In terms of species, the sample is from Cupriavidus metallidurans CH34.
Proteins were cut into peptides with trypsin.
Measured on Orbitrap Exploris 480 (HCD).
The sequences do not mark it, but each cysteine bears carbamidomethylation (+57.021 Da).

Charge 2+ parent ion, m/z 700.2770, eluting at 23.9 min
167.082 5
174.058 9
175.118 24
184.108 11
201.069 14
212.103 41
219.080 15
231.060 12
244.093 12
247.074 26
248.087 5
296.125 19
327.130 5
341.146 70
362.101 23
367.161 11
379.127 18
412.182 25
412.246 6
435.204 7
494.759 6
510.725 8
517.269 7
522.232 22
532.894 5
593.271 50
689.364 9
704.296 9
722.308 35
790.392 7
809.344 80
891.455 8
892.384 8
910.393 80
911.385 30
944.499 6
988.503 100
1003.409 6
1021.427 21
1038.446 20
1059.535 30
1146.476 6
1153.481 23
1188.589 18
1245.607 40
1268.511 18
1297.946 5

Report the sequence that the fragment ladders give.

The precursor m/z of 700.2770 at charge 2+ translates to a neutral mass of 1398.539 Da.

y ions in order from the C-terminus, measured from water plus a proton (19.018):
y1 175.118: +156.100 = R
y3 435.204: +260.086 = a mass that would fit E + M
y4 522.232: +87.028 = S
y5 593.271: +71.039 = A
y6 722.308: +129.037 = E
y7 809.344: +87.036 = S
y8 910.393: +101.049 = T
y9 1038.446: +128.053 = Q
y10 1153.481: +115.035 = D
y11 1268.511: +115.030 = D
Remainder from the last y ion to MH+: 131.04 = M

b series, reading in from the N-terminus, initial value a proton (1.007):
b2 247.074: +246.067 = a mass that would fit D + M
b3 362.101: +115.027 = D

Sequence with mass gaps: MDDQTSEAS[260.086]R.

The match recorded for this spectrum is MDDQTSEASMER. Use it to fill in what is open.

Gap 260.086 -> ME (260.083)
Its calculated mass is 1398.539 Da, and the precursor gives 1398.539.

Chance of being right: 99%
Assigned peaks:
mz,ion
175.118,y1
219.080,a2
231.060,int. DD
244.093,int. DQ
247.074,b2
362.101,b3
435.204,y3
510.725,y9-H2O^2+
522.232,y4
593.271,y5
704.296,y6-H2O
722.308,y6
809.344,y7
892.384,y8-H2O
910.393,y8
1021.427,y9-NH3
1038.446,y9
1153.481,y10
1268.511,y11